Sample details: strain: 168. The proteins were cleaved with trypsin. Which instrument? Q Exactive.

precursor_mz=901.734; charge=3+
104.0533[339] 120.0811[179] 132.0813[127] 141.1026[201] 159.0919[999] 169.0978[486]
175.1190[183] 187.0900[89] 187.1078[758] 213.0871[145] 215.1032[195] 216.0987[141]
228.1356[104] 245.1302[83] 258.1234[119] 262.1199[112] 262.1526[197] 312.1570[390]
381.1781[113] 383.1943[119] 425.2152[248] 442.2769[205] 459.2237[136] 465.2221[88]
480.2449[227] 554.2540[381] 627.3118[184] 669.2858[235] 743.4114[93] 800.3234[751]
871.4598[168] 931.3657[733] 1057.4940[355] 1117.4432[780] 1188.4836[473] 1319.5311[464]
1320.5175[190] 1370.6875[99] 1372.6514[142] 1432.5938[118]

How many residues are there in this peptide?
Number of residues: 23.

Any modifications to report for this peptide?
Negative.

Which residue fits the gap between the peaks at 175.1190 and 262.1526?
The difference is 87.0336, which corresponds to serine (S), residue mass 87.0320.

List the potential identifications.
{"DVPAPDVFTNSQIMAWMMDEYSR": 0.99}

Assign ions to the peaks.
159.0919 is imm. W, 1117.4432 is y8, 187.1078 is a2, 800.3234 is y6, 931.3657 is y7, 169.0978 is PA internal, 1188.4836 is y9, 1319.5311 is y10, 312.1570 is b3, 554.2540 is y4, 104.0533 is imm. M, 425.2152 is y3, 669.2858 is y5, 480.2449 is b5, 141.1026 is PA-CO internal, 262.1526 is y2, 215.1032 is b2, 627.3118 is PAPDVF internal, 175.1190 is y1, 120.0811 is imm. F, 213.0871 is PD internal, 216.0987 is TN internal, 459.2237 is PDVF internal, 258.1234 is AW internal, 383.1943 is b4, 1432.5938 is y11, 381.1781 is PAPD internal, 245.1302 is IM internal

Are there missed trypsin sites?
No site was missed.

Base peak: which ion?
The signal at m/z 159.0919 is annotated imm. W: the immonium ion of tryptophan.